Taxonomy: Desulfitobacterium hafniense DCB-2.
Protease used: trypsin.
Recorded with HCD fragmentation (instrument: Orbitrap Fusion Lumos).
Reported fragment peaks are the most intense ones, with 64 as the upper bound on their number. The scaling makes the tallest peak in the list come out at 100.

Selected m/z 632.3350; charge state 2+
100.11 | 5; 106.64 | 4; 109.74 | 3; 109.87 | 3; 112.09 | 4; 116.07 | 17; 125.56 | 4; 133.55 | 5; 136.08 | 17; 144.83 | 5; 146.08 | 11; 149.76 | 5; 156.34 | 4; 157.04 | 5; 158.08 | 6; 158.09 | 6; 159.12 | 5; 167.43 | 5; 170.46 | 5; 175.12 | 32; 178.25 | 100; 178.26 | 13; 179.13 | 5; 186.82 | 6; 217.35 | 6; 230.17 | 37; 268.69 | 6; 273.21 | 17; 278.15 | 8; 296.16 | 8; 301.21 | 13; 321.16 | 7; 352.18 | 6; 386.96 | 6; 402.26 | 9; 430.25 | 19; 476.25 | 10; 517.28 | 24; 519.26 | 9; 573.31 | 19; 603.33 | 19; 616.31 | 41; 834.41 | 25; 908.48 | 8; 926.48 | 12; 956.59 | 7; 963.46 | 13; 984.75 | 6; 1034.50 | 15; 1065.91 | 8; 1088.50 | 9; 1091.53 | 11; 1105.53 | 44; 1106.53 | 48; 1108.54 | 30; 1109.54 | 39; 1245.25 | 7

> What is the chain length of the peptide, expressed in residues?
Residues: 9.

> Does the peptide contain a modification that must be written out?
Yes, record a TMT 6/10/11-plex tag on the N-terminus.

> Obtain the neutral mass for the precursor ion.
1262.655 Da = 2 × (m/z − 1.00728).

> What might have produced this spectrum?
(tmt)-AESNPPTYR (98%)

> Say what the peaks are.
imm. R-17	112.09
imm. Y	136.08
y1-17	158.09
y1	175.12
whole tag	230.17
a1	273.21
internal-PPT-18	278.15
internal-PPT	296.16
b1	301.21
y2-17	321.16
a2	402.26
b2	430.25
b3	517.28
y4-17	519.26
y5-17	616.31
y7	834.41
b7-18	908.48
b7	926.48
y8	963.46